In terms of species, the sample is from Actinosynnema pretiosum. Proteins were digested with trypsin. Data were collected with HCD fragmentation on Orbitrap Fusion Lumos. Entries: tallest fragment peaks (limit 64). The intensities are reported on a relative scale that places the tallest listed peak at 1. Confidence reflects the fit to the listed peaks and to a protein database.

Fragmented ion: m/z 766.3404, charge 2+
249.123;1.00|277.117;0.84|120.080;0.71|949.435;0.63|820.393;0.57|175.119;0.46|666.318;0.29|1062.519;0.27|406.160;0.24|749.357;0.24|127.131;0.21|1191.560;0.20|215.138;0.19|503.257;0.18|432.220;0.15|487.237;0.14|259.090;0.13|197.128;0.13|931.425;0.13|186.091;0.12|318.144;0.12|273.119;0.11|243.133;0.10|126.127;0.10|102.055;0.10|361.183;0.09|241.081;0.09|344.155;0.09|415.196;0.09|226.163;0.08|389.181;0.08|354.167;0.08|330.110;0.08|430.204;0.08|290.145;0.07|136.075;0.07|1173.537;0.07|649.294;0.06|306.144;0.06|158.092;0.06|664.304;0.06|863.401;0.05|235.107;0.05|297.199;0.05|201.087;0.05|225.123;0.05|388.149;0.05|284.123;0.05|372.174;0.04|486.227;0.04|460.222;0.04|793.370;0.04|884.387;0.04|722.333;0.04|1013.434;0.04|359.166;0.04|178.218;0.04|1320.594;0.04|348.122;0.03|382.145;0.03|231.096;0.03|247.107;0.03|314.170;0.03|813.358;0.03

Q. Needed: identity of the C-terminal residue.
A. R, that is, arginine.

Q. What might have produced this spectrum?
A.
* FEEIEAM[+15.9949]YAAADR	0.99

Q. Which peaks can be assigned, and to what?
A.
a2: 249.123
b2: 277.117
immonium F: 120.080
y9-CH4SO: 949.435
y8-CH4SO: 820.393
y1: 175.119
y6: 666.318
y10-CH4SO: 1062.519
b3: 406.160
y7-CH4SO: 749.357
y11-CH4SO: 1191.560
EI-CO internal: 215.138
y5: 503.257
y4: 432.220
EE internal: 259.090
y2-NH3: 273.119
EI internal: 243.133
immonium E: 102.055
y3: 361.183
EE-H2O internal: 241.081
y3-NH3: 344.155
y4-NH3: 415.196
EEI-H2O internal: 354.167
EAM[+15.9949]-H2O internal: 330.110
y2: 290.145
immonium Y: 136.075
y6-NH3: 649.294
YAA internal: 306.144
y1-NH3: 158.092
YA internal: 235.107
EA internal: 201.087
EI-H2O internal: 225.123
b3-H2O: 388.149
EEI internal: 372.174
y5-NH3: 486.227
y8: 884.387
y9: 1013.434
EAM[+15.9949] internal: 348.122
AM[+15.9949]Y internal: 382.145
EE-CO internal: 231.096
IEA internal: 314.170
y7: 813.358

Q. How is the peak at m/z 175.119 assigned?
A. It is y1 at m/z 175.119: the last residue (R), charge 1+.

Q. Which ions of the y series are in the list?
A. y1, y2, y3, y4, y5, y6, y7, y8 and y9.